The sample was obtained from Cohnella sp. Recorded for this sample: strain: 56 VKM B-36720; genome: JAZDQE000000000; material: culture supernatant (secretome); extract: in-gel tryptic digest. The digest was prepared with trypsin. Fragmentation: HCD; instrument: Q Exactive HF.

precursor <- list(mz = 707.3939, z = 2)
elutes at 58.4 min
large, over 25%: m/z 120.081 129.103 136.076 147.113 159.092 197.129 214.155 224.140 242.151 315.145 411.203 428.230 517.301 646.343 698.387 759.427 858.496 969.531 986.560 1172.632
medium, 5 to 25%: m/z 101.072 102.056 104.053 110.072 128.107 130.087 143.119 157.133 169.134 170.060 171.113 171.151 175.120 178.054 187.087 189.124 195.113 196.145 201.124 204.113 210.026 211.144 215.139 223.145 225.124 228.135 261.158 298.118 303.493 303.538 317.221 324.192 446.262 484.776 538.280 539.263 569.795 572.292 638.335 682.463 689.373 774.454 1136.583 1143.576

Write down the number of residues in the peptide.
12 residues.

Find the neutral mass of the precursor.
Mass (neutral) 1412.773 Da, computed as (m/z − 1.00728) × 2.

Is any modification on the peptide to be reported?
Modifications to report: none.

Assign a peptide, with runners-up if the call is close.
  QLWQVLEAEGLK, 99%

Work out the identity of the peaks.
mz,ion
101.07,a1
102.06,imm(E)
129.10,y1-H2O
130.09,y1-NH3
143.12,int(GL-CO)
147.11,y1
159.09,imm(W)
171.11,int(GL)
214.16,a2
224.14,b2-H2O
225.12,b2-NH3
228.14,int(QV)
242.15,b2
315.15,int(WQ)
317.22,y3
411.20,b3-NH3
428.23,b3
446.26,y4
484.78,y9-H2O^2
517.30,y5
538.28,b4-H2O
539.26,b4-NH3
638.34,b5-NH3
646.34,y6
698.39,precursor-H2O^2
759.43,y7
858.50,y8
969.53,y9-NH3
986.56,y9
1136.58,b10-H2O
1172.63,y10

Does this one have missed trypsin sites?
No missed sites.

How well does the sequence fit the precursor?
Compared with the calculated m/z (707.3905), the error amounts to +4.9 ppm.